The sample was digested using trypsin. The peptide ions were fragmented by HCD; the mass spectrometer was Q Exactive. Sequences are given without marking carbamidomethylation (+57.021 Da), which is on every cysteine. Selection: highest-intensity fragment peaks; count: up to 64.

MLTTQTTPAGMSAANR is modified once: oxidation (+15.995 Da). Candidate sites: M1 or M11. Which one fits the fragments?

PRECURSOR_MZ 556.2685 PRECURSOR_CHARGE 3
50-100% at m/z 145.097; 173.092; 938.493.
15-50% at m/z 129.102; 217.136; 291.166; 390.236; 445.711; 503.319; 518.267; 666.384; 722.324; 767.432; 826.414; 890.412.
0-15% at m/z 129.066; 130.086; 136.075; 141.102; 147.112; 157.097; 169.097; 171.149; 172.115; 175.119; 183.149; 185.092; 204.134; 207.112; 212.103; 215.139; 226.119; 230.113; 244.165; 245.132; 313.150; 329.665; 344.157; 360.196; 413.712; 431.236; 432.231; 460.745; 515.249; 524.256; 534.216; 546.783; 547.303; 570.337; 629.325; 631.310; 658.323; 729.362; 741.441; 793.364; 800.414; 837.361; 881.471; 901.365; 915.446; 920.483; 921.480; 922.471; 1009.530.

Agreement with b2 at 245.132, y9++ at 445.711 and y7 at 722.324 is found for M11 but not for M1. Modified at M11: MLTTQTTPAGM(ox)SAANR.

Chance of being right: 0.99
Peak assignments: 175.119 is y1 +R, 360.196 is y3 +AN, 431.236 is y4 +A, 518.267 is y5 +S, 722.324 is y7 +GM(ox), 793.364 is y8 +A, 890.412 is y9 +P, 445.711 is y9++, 245.132 is b2 +ML, 729.362 is y8-CH4SO, 826.414 is y9-CH4SO, 413.712 is y9-CH4SO++, 658.323 is b6-H2O, 217.136 is a2, 226.119 is internal-PAG
Probable co-eluting peptide: TAGNTYLVSGK, 2+, precursor 555.79. Ions: 147.112 is y1, 173.092 is b2, 204.134 is y2, 230.113 is b3, 291.166 is y3, 344.157 is b4, 390.236 is y4, 503.319 is y5, 666.384 is y6, 767.432 is y7, 881.471 is y8, 938.493 is y9, 1009.530 is y10